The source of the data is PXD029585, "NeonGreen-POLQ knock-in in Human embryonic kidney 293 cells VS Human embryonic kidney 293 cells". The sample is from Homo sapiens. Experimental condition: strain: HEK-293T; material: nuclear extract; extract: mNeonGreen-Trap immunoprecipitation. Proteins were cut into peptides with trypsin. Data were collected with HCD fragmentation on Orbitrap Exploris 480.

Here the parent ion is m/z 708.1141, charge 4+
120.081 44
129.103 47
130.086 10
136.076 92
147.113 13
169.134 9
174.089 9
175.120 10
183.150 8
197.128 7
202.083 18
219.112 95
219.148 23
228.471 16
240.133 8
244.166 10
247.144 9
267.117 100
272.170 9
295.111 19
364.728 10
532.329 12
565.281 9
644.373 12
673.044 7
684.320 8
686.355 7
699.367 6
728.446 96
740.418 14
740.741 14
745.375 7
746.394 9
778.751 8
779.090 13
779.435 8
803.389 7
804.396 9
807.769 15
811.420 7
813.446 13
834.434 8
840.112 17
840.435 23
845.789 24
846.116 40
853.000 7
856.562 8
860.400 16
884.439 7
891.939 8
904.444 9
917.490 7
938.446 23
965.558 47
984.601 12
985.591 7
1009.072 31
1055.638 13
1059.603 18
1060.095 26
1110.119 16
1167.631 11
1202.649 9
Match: YMNSDTTSPELREHLAQKPVFLPR [very strong, 99%]
Modified residues: none
Molecular formula: C125H197N35O38S
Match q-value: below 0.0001
Protein: Paired amphipathic helix protein Sin3a (SIN3A, Q96ST3)
Location: 1105-1128
Taxon: Homo sapiens
Neutral mass: 2828.427 Da
Stretches of unproven order: Y1-M2, P9-L15, Q17-K18, P19-V20, F21-L22
What each peak is:
imm(F) 120.081
imm(Y) 136.076
internal PV-CO 169.134
internal NS-CO 174.089
y1 175.120
internal PV 197.128
internal NS 202.083
internal VF-CO 219.148
internal VF 247.144
a2 267.117
y2 272.170
b2 295.111
y6++ 364.728
y4 532.329
y17+++ 673.044
y6 728.446
y19+++ 740.418
y20+++ 778.751
y20+++ iso1 779.090
y21+++ 807.769
y22+++ 845.789
y22+++ iso1 846.116
y16++ 965.558
y8 984.601
y17++ 1009.072
y9 1055.638
y18++ 1059.603
y18++ iso1 1060.095
y19++ 1110.119
y20++ 1167.631
y21-NH3++ 1202.649